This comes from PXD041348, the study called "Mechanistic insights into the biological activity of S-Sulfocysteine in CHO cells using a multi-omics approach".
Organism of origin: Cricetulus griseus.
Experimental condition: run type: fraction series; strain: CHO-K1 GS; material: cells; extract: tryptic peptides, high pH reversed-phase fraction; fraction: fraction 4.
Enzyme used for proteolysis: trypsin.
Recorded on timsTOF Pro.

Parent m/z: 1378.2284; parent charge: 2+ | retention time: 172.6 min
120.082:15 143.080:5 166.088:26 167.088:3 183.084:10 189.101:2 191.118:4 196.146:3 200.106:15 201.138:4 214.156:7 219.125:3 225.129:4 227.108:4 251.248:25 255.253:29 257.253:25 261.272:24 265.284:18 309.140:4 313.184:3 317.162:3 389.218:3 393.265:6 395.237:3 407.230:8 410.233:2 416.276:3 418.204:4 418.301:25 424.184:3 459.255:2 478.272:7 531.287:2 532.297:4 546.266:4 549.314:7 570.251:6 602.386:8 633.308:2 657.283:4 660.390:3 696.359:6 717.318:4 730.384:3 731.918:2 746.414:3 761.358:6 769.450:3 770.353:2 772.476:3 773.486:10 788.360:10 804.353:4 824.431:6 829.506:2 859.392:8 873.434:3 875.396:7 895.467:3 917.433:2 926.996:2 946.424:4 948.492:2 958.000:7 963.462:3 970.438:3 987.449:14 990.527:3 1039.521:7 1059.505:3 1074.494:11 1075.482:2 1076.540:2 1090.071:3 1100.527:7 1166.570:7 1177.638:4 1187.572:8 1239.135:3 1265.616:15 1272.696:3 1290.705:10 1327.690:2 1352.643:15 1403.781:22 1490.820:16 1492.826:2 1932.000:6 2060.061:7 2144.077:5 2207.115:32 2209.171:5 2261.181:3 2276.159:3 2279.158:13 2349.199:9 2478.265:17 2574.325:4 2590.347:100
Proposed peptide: [TMTpro]-LPSGLGC[Carbamidomethyl]STILSPEGSAQFAAQIF
Confidence: 90%
PTMs: a TMTpro tag on the N-terminus and carbamidomethylation on C7 | Calculated mass: 2754.4223 Da | Precursor mass error: +7.2 ppm | Matched intensity: 47% | Termini: one end was not made by the enzyme | Residues the ladder does not order: P2-S3, G4-L5, C7-T9, P13-E14, G15-S16, Q22-I23
Fragment assignments:
| m/z | ion |
|---|---|
| 120.08 | immonium F |
| 143.08 | AA internal |
| 166.09 | y1 |
| 389.22 | y3-H2O |
| 407.23 | y3 |
| 418.30 | b1 |
| 478.27 | y4 |
| 549.31 | y5 |
| 570.25 | PEGSAQ internal |
| 602.39 | b3 |
| 696.36 | y6 |
| 772.48 | b5 |
| 824.43 | y7 |
| 829.51 | b6 |
| 895.47 | y8 |
| 1039.52 | y10 |
| 1177.64 | b9 |
| 1265.62 | y12 |
| 1272.70 | b10-H2O |
| 1290.71 | b10 |
| 1352.64 | y13 |
| 1403.78 | b11 |
| 1490.82 | b12 |
| 1932.00 | b17 |
| 2060.06 | b18 |
| 2207.12 | b19 |
| 2261.18 | b20-NH3 |
| 2349.20 | b21 |
| 2590.35 | b23 |